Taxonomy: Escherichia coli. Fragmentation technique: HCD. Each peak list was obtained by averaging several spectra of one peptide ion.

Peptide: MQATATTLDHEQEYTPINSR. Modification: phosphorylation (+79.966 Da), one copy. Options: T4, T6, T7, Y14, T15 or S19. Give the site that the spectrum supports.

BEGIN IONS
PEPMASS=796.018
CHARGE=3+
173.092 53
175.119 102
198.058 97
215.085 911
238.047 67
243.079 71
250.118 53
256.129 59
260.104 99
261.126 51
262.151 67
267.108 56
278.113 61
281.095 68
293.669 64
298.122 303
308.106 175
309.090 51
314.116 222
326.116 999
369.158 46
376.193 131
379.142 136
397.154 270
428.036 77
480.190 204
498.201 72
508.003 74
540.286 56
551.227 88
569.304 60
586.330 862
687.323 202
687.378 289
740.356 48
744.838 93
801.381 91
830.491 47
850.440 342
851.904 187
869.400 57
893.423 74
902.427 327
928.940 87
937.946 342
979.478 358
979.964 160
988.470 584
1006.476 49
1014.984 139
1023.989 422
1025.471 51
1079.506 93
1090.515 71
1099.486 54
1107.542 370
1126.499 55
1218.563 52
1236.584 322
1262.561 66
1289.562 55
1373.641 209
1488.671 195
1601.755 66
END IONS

A fit to y15^2 at 902.427 and y16^2 at 937.946 is obtained with T4 and not with T6. T4 fits y15^2 at 902.427 and y16^2 at 937.946; the alternative, T7, fails to. Putting the modification on T4 matches y16^2 at 937.946, y8 at 979.478 and y9 at 1107.542; putting it on Y14 does not. The modification resides on T4; written in full, MQAT[Phospho]ATTLDHEQEYTPINSR.

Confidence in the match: probable, 90%
Not ruled out: MQATAT[Phospho]TLDHEQEYTPINSR [outside chance, 10%]
Fragment assignments (first sequence): {"173.092": "int(AT)", "175.119": "y1", "243.079": "b2-NH3", "260.104": "b2", "262.151": "y2", "267.108": "int(HE)", "293.669": "y5^2", "314.116": "b3-NH3", "376.193": "y3", "569.304": "y5-NH3", "586.330": "y5", "687.323": "y11^2", "687.378": "y6", "744.838": "y12^2", "801.381": "y13^2", "850.440": "y7", "851.904": "y14^2", "893.423": "y15-H2O^2", "902.427": "y15^2", "928.940": "y16-H2O^2", "937.946": "y16^2", "979.478": "y8", "1014.984": "y18-H3PO4^2", "1090.515": "y9-NH3", "1107.542": "y9", "1218.563": "y10-H2O", "1236.584": "y10", "1373.641": "y11", "1488.671": "y12", "1601.755": "y13"}